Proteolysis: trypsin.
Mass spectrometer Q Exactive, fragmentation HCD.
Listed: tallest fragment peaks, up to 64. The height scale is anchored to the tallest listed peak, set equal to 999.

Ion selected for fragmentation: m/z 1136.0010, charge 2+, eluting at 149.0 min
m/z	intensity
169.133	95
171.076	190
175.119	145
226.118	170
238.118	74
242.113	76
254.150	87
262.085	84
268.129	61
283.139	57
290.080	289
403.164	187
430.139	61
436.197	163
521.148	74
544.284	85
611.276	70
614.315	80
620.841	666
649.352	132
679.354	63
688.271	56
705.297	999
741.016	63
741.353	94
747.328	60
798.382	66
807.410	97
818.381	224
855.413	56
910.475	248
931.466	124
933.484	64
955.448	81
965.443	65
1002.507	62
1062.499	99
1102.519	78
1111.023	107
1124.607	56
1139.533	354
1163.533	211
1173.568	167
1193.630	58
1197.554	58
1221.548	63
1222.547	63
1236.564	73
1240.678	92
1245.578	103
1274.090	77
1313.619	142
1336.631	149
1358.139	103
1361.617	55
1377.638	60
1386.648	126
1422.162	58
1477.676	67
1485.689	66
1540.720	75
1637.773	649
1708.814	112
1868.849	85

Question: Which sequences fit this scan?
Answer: C(cam)EIC(cam)APGFYGNALLPGN(deam)C(cam)TR (0.98)

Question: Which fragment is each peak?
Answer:
175.119,y1
436.197,y3
705.297,y6
818.381,y7
931.466,y8
1002.507,y9
1173.568,y11
1336.631,y12
1540.720,y14
1637.773,y15
1708.814,y16
1868.849,y17
290.080,b2
403.164,b3
688.271,y6-NH3
262.085,a2
226.118,int(APG)
430.139,int(PGN(deam)C(cam))

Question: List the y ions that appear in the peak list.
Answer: y1, y3, y6, y7, y8, y9, y11, y12, y14, y15, y16 and y17.

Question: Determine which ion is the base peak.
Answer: Ion y6 is the peak at m/z 705.297: the last 6 residues (PGNCTR), charge 1+.

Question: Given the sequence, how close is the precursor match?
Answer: The error is -1.9 ppm relative to the theoretical m/z of 1136.0032.